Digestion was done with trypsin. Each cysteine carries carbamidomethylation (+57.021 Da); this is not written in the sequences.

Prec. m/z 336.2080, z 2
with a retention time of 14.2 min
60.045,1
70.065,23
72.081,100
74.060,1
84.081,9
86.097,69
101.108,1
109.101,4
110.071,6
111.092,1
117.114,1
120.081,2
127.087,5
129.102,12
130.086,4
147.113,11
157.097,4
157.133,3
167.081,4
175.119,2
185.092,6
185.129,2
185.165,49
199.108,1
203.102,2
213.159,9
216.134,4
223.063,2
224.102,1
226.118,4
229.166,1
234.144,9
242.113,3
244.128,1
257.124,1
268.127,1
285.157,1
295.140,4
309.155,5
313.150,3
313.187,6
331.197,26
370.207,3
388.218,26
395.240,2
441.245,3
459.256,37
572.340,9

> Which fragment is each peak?
60.045 = imm(S), 70.065 = imm(P), 72.081 = imm(V), 84.081 = imm(K-NH3), 86.097 = imm(L/I), 101.108 = imm(K), 129.102 = y(1)-H2O, 130.086 = y(1)-NH3, 147.113 = y(1), 157.097 = int PS-CO, 157.133 = int LA-CO, 167.081 = int PS-H2O, 185.092 = int PS, 185.129 = int LA, 185.165 = a(2), 213.159 = b(2), 216.134 = y(2)-H2O, 224.102 = int GPS-H2O, 226.118 = int AGP, 234.144 = y(2), 242.113 = int GPS, 313.150 = int AGPS, 313.187 = y(3)-H2O, 331.197 = y(3), 370.207 = y(4)-H2O, 388.218 = y(4), 441.245 = y(5)-H2O, 459.256 = y(5), 572.340 = y(6)

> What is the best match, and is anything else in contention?
VLAGPSK (secure, 99%)

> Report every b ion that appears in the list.
b2.

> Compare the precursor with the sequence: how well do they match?
Against the calculated m/z of 336.2080, the error is +0.1 ppm.

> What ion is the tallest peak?
The ion imm(V) accounts for m/z 72.081: the immonium ion of valine.

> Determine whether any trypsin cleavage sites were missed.
Missed cleavages: none.